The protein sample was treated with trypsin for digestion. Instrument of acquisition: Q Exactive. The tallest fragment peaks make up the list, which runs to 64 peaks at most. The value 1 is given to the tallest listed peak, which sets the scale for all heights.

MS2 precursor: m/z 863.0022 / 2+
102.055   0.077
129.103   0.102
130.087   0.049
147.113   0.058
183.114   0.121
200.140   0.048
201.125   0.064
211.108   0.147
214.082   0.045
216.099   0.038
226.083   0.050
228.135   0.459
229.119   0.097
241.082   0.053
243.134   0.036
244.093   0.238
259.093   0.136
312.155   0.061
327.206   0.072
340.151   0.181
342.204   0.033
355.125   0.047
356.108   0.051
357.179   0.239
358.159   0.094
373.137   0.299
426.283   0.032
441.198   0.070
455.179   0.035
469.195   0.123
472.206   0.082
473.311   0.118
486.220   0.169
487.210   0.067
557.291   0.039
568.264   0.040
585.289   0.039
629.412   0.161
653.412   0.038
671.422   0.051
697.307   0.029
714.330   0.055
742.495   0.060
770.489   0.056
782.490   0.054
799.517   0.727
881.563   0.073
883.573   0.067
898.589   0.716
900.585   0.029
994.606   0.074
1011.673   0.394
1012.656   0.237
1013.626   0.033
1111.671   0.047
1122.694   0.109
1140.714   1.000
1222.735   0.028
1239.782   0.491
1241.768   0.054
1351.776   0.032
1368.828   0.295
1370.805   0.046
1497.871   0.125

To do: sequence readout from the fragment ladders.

For precursor m/z 863.0022 and charge 2+: neutral mass 1723.990 Da.

Series: y; read from: C-terminus; start: water plus a proton (19.018):
y1 147.113: +128.095 = K
y ion 473.311: +326.198 = residues left unassigned
y ion 629.412: +156.101 = R
y ion 742.495: +113.083 = L/I
y ion 799.517: +57.022 = G
y ion 898.589: +99.072 = V
y ion 1011.673: +113.084 = L/I
y ion 1140.714: +129.041 = E
y ion 1239.782: +99.068 = V
y ion 1368.828: +129.046 = E
y ion 1497.871: +129.043 = E
MH+ exceeds the last y ion by 227.13, corresponding to possibly A + R, or L/I + N, or Q + V (order not shown)

Here is the b series, read from the N-terminus and starting from a proton (1.007):
b2 228.135: +227.128 = possibly A + R, or L/I + N, or Q + V (order not shown)
b3 357.179: +129.044 = E
b4 486.220: +129.041 = E
b5 585.289: +99.069 = V
b6 714.330: +129.041 = E

From these steps alone: [227.128 Da]EEVELVGLR[326.198 Da]K. L is written for L/I.

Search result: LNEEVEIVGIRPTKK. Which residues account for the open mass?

- LN: calculated 227.127, observed 227.128
- PTK: calculated 326.195, observed 326.198
Its calculated mass is 1723.983 Da, and the precursor gives 1723.990.

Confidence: 0.99
Annotation: 147.11 -> y1, 473.31 -> y4, 629.41 -> y5, 742.50 -> y6, 799.52 -> y7, 898.59 -> y8, 1011.67 -> y9, 1140.71 -> y10, 1239.78 -> y11, 1368.83 -> y12, 1497.87 -> y13, 228.14 -> b2, 357.18 -> b3, 486.22 -> b4, 585.29 -> b5, 714.33 -> b6, 129.10 -> y1-H2O, 130.09 -> y1-NH3, 782.49 -> y7-NH3, 881.56 -> y8-NH3, 1122.69 -> y10-H2O, 211.11 -> b2-NH3, 340.15 -> b3-NH3, 469.20 -> b4-NH3, 568.26 -> b5-NH3, 697.31 -> b6-NH3, 200.14 -> a2, 557.29 -> a5, 201.13 -> int. EV-CO, 216.10 -> int. NE-CO, 226.08 -> int. NE-H2O, 229.12 -> int. EV, 241.08 -> int. EE-H2O, 243.13 -> int. EI, 244.09 -> int. NE, 259.09 -> int. EE, 327.21 -> int. PTK, 342.20 -> int. VEI, 355.13 -> int. NEE-H2O, 358.16 -> int. EEV, 373.14 -> int. NEE, 426.28 -> int. VGIR, 472.21 -> int. NEEV, 102.06 -> imm. E